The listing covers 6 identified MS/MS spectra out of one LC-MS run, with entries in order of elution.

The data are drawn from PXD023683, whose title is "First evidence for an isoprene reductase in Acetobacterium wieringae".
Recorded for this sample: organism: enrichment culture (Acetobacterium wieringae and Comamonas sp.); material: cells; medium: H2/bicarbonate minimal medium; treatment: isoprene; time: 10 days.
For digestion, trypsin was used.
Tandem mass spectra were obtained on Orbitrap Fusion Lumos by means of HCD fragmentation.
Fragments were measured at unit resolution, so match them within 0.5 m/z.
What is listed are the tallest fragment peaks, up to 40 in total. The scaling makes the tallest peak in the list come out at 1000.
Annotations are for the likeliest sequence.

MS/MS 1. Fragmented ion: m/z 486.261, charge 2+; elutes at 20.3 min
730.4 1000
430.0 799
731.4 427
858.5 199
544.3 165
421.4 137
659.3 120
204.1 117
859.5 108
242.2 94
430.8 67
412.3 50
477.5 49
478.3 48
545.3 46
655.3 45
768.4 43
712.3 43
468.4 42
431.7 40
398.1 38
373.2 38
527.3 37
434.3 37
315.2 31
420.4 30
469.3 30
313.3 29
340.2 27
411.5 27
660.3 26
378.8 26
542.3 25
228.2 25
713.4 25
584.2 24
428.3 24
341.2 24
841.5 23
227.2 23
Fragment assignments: 204.1 is y2+ +GK | 544.3 is y5+ +NPE | 659.3 is y6+ +D | 730.4 is y7+ +A | 858.5 is y8+ +K | 430.0 is y8++ | 242.2 is b2+ +IK | 313.3 is b3+ +A | 428.3 is b4+ +D | 542.3 is b5+ +N | 768.4 is b7+ +PE | 315.2 is y3-H2O+ | 412.3 is y4-H2O+ | 527.3 is y5-NH3+ | 712.3 is y7-H2O+ | 841.5 is y8-NH3+ | 545.3 is y5+ M+1 | 660.3 is y6+ M+1 | 731.4 is y7+ M+1 | 859.5 is y8+ M+1
Proposed peptides: {"IKADNPEGK": "99%"}
Monoisotopic mass: 970.5084 Da | Precursor neutral mass: 970.507 Da

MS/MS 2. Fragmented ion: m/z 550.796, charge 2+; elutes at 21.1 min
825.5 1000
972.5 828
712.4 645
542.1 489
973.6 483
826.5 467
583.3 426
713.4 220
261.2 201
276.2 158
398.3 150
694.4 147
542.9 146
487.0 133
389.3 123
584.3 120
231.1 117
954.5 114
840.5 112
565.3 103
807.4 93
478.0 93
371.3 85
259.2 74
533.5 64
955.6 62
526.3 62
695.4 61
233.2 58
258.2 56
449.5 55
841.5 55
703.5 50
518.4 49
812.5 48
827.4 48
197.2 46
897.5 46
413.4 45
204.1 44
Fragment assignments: 204.1 is y2+ +GK | 261.2 is y3+ +G | 398.3 is y4+ +H | 526.3 is y6+ +GA | 583.3 is y7+ +G | 712.4 is y8+ +E | 825.5 is y9+ +I | 413.4 is y9++ | 972.5 is y10+ +F | 487.0 is y10++ | 276.2 is b2+ +KF | 389.3 is b3+ +I | 518.4 is b4+ +E | 703.5 is b7+ +GGA | 840.5 is b8+ +H | 897.5 is b9+ +G | 449.5 is b9++ | 954.5 is b10+ +G | 565.3 is y7-H2O+ | 694.4 is y8-H2O+ | 807.4 is y9-H2O+ | 258.2 is b2-H2O+ | 259.2 is b2-NH3+ | 371.3 is b3-H2O+ | 812.5 is a8+ | 478.0 is b10++ or y10-H2O++ | 542.1 is parent-H2O++ | 584.3 is y7+ M+1 | 713.4 is y8+ M+1 | 826.5 is y9+ M+1 | 841.5 is b8+ M+1 | 973.6 is y10+ M+1
Proposed peptides: {"KFIEGGAHGGK": "99%"}
Monoisotopic mass: 1099.5774 Da | Precursor neutral mass: 1099.577 Da

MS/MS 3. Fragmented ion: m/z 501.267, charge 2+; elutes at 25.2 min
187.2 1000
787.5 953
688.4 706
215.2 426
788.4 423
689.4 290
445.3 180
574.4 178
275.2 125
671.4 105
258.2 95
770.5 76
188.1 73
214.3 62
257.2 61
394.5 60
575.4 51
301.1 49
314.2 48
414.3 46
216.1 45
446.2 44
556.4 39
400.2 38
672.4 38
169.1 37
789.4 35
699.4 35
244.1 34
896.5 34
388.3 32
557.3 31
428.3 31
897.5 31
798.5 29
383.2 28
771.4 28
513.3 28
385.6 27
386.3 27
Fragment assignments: 275.2 is y2+ +QK | 388.3 is y3+ +I | 445.3 is y4+ +G | 574.4 is y5+ +E | 688.4 is y6+ +N | 787.5 is y7+ +V | 215.2 is b2+ +DV | 314.2 is b3+ +V | 257.2 is y2-H2O+ | 258.2 is y2-NH3+ | 556.4 is y5-H2O+ | 671.4 is y6-NH3+ | 770.5 is y7-NH3+ | 187.2 is a2+ | 699.4 is a7+ | 446.2 is y4+ M+1 | 575.4 is y5+ M+1 | 672.4 is y6-NH3+ M+1 | 689.4 is y6+ M+1 | 771.4 is y7-NH3+ M+1 | 788.4 is y7+ M+1
Proposed peptides: {"DVVNEGIQK": "99%"}
Monoisotopic mass: 1000.5189 Da | Precursor neutral mass: 1000.519 Da

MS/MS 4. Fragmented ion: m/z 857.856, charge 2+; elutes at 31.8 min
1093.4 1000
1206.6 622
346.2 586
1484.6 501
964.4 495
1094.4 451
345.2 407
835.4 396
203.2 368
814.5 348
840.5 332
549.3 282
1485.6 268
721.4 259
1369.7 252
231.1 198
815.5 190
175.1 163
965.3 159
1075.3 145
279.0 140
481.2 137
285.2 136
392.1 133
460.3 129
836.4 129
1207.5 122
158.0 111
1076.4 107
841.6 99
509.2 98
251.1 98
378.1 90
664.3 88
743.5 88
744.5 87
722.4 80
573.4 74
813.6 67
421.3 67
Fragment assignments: 175.1 is y1+ +R | 421.3 is y3+ +MD | 549.3 is y4+ +Q | 664.3 is y5+ +D | 721.4 is y6+ +G | 835.4 is y7+ +N | 964.4 is y8+ +E | 1093.4 is y9+ +E | 1206.6 is y10+ +L | 1369.7 is y11+ +Y | 1484.6 is y12+ +D | 231.1 is b2+ +MV | 346.2 is b3+ +D | 509.2 is b4+ +Y | 158.0 is y1-NH3+ | 203.2 is a2+ | 481.2 is a4+ | 722.4 is y6+ M+1 | 836.4 is y7+ M+1 | 965.3 is y8+ M+1 | 1094.4 is y9+ M+1 | 1207.5 is y10+ M+1 | 1485.6 is y12+ M+1
Proposed peptides: {"MVDYLEENGDQMDR": "99%"}
Monoisotopic mass: 1713.6974 Da | Precursor neutral mass: 1713.697 Da

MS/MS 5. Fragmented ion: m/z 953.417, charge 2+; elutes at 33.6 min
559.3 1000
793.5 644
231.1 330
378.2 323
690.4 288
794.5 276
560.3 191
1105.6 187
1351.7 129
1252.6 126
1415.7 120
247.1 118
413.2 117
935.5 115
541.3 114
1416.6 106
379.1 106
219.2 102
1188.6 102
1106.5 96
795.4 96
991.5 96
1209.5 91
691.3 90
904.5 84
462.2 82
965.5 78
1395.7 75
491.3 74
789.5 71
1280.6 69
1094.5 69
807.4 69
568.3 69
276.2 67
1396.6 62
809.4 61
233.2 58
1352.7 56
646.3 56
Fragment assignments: 276.2 is y2+ +EK | 462.2 is y4+ +GE | 559.3 is y5+ +P | 690.4 is y6+ +M | 789.5 is y7+ +V | 904.5 is y8+ +D | 991.5 is y9+ +S | 1105.6 is y10+ +N | 1252.6 is y11+ +M[Oxidation] | 1415.7 is y12+ +Y | 231.1 is b2+ +TE | 378.2 is b3+ +F | 491.3 is b4+ +L | 541.3 is y5-H2O+ | 1188.6 is a10+ | 379.1 is b3+ M+1 | 560.3 is y5+ M+1 | 691.3 is y6+ M+1 | 1106.5 is y10+ M+1 | 1416.6 is y12+ M+1
Proposed peptides: {"TEFLYM[Oxidation]NSDVMPGEEK": "99%"}
Monoisotopic mass: 1904.8172 Da | Precursor neutral mass: 1904.819 Da

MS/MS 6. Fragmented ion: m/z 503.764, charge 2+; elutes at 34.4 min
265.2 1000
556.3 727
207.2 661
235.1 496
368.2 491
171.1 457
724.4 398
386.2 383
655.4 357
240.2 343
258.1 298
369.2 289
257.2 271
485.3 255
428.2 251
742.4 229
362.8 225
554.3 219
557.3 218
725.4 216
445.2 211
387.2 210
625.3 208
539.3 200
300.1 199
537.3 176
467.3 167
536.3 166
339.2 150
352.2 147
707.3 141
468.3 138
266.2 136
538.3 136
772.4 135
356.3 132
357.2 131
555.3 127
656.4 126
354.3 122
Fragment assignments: 265.2 is y2+ +FV | 352.2 is y3+ +S | 707.3 is y6+ +QQV | 171.1 is b2+ +AV | 300.1 is b3+ +E | 428.2 is b4+ +Q | 556.3 is b5+ +Q | 655.4 is b6+ +V | 742.4 is b7+ +S | 539.3 is b5-NH3+ | 724.4 is b7-H2O+ | 557.3 is b5+ M+1 | 656.4 is b6+ M+1
Proposed peptides: {"AVEQQVSFV": "99%"}
Monoisotopic mass: 1005.5131 Da | Precursor neutral mass: 1005.513 Da